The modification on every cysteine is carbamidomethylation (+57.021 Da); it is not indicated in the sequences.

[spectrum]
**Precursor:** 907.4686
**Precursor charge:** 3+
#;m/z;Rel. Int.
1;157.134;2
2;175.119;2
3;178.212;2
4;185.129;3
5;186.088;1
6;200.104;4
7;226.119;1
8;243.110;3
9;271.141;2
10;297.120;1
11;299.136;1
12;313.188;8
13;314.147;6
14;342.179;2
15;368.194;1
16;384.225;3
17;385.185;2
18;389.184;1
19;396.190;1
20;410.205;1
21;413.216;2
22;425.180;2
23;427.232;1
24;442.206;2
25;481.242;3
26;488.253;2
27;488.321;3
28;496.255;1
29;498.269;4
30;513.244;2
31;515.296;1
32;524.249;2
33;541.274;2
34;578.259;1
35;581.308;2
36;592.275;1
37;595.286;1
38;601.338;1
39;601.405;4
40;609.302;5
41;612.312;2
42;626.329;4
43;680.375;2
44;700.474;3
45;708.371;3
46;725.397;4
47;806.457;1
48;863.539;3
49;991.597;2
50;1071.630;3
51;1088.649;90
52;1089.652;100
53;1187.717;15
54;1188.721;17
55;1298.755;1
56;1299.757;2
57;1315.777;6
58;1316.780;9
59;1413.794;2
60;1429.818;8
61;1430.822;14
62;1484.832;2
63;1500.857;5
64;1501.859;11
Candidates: no peptide assigned

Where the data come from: In terms of species, the sample is from Borreliella burgdorferi. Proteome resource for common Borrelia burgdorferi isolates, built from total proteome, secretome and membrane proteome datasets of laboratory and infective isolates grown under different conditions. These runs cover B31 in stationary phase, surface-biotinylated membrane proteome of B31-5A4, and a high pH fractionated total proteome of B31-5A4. Sample details: run type: fraction series; strain: B31-5A4; extract: total proteome, high pH reversed-phase fractionation; fraction: fraction 6.